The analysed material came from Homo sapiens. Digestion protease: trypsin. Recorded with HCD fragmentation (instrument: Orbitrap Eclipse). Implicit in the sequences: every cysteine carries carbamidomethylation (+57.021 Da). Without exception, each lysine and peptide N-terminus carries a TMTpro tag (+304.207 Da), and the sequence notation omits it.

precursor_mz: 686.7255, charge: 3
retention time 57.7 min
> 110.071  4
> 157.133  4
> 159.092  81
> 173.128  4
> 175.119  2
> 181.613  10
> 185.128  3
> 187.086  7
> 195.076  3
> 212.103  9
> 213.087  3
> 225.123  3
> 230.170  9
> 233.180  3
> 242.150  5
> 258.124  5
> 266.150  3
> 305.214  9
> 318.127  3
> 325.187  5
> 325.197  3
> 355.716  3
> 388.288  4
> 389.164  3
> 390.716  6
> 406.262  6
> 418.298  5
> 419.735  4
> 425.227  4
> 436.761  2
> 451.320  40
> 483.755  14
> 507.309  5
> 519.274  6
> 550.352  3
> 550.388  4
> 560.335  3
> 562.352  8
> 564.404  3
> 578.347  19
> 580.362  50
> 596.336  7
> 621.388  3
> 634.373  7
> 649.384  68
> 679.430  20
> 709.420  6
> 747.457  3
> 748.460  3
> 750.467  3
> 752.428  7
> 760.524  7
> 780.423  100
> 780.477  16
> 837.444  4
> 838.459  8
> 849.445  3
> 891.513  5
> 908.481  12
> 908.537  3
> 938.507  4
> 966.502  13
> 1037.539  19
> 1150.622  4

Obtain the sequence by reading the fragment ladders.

The precursor has m/z 686.7255 and charge 3+, which gives a neutral mass of 2057.155 Da.

y series, read from the C-terminus, starting from water plus a proton (19.018):
y1 451.320: +432.302 = K(+304.21)
y2 580.362: +129.042 = E
y3 679.430: +99.068 = V
y4 780.477: +101.047 = T
y5 908.537: +128.060 = Q
Delta (MH+ - last y): 1149.62 = a stretch that the mass alone does not identify

b ions, from the N-terminus, starting at a proton (1.007):
b1 406.262: +405.255 = T with the terminal +304.21
b2 507.309: +101.047 = T
b3 578.347: +71.038 = A
b4 649.384: +71.037 = A
b5 780.423: +131.039 = M
b6 966.502: +186.079 = W
b7 1037.539: +71.037 = A
b8 1150.622: +113.083 = L/I

Matched peptide: TTAAMWALQTVEK. Calculated mass: 2057.148 Da. The masses do not tell L from I, so that choice is not read from the ladders.

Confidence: near certain, 99%
Labelled peaks: 157.133 = internal AL-CO; 159.092 = imm(W); 185.128 = internal AL; 242.150 = internal LQ; 258.124 = internal WA; 305.214 = tag ion; 318.127 = internal MW; 389.164 = internal AMW; 406.262 = b1; 451.320 = y1; 507.309 = b2; 550.352 = a3; 560.335 = b3-H2O; 562.352 = y2-H2O; 578.347 = b3; 580.362 = y2; 621.388 = a4; 649.384 = b4; 679.430 = y3; 752.428 = a5; 780.423 = b5; 780.477 = y4; 891.513 = y5-NH3; 908.537 = y5; 938.507 = a6; 966.502 = b6; 1037.539 = b7; 1150.622 = b8